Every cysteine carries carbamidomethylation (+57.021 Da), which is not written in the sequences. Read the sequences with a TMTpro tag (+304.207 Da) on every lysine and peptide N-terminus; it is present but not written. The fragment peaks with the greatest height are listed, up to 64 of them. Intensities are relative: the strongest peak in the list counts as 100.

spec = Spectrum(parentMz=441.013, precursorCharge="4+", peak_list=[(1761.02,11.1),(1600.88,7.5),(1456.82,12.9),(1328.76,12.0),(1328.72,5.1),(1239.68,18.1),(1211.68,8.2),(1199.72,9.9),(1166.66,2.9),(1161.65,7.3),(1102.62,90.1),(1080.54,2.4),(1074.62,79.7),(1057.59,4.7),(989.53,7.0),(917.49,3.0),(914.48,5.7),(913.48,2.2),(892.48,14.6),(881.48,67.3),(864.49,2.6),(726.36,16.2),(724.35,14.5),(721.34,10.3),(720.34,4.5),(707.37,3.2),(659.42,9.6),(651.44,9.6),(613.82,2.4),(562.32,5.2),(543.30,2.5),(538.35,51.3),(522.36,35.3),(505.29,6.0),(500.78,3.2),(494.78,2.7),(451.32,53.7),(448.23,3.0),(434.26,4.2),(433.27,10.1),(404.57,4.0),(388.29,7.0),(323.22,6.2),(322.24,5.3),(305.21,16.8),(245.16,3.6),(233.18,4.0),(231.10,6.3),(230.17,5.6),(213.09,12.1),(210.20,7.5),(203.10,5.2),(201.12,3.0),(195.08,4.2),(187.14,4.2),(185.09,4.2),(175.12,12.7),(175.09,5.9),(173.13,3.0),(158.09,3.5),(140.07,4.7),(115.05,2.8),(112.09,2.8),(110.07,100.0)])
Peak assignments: y1 +K at 451.32, y2 +A at 522.36, y3 +H at 659.42, y8 at 1199.72, y9 +E at 1328.76, b1 +Q at 433.27, b2 +E at 562.32, b5 +SSR at 892.48, b6 +P at 989.53, b7 +L at 1102.62, b8 +H at 1239.68, b7-NH3++ at 543.30, a5 at 864.49, a7 at 1074.62, a8 at 1211.68, p at 1761.02, imm(H) at 110.07, imm(R-NH3) at 112.09, cleaved tag at 305.21
Candidate sequences:
  QESSRPLHAK (secure)
Elemental formula: C64[13C]14H131N19[15N]4O22
Explained intensity: 57%
Bond coverage: 7 of 9
Source protein: Tripartite motif-containing protein 54 (TRIM54, A0A9F2KTL2)
Position in protein: 110-119
Taxon: Python bivittatus
Observed mass: 1760.023 Da
Stretches of unproven order: S3-R5

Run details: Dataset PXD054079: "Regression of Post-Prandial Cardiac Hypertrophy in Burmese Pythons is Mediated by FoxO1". Sample species: Python bivittatus. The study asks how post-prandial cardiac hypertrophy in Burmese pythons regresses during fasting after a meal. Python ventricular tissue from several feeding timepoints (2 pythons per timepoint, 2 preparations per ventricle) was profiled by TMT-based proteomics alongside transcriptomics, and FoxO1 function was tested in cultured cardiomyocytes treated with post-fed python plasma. Recorded for this sample: material: heart ventricle tissue; mixed: pooled feeding timepoints (TMT multiplex). Proteins were subjected to digestion with trypsin. The measurements were made on Q Exactive HF-X. The peak lists were processed by MaxQuant, which moves fragments of known charge to their 1+ m/z.